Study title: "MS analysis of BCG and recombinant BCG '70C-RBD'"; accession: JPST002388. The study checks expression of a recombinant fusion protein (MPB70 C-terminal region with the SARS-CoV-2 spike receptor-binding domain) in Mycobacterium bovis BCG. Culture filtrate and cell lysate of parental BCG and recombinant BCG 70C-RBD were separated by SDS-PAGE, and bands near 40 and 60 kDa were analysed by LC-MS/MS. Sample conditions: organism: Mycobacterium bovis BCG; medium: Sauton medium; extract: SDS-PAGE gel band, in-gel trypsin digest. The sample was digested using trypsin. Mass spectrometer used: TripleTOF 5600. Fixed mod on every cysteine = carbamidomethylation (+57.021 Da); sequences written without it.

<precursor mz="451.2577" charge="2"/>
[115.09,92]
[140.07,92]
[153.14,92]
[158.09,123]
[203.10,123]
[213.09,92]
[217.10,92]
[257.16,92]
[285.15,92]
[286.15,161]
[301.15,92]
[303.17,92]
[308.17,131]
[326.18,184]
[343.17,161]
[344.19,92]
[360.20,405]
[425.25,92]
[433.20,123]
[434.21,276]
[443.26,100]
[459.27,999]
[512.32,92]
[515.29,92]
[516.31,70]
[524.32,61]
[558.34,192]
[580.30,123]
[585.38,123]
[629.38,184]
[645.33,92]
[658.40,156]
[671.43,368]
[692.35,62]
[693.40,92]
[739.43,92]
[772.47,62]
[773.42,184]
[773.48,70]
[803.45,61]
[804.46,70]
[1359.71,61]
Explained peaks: a2 (203.10), b2-H2O (213.09), y3-NH3 (286.15), b3-H2O (326.18), y4-NH3 (343.17), b3 (344.19), y4 (360.20), b4-H2O (425.25), b4 (443.26), y5 (459.27), b5-H2O (524.32), y6 (558.34), y7 (671.43), y8 (772.47)
Candidates:
1. ETLVVGGAR: 99%
Molecular formula: C38H68N12O13; Monoisotopic mass: 900.5029 Da; Precursor error: -2.3 ppm; Bonds covered: 5 of 8; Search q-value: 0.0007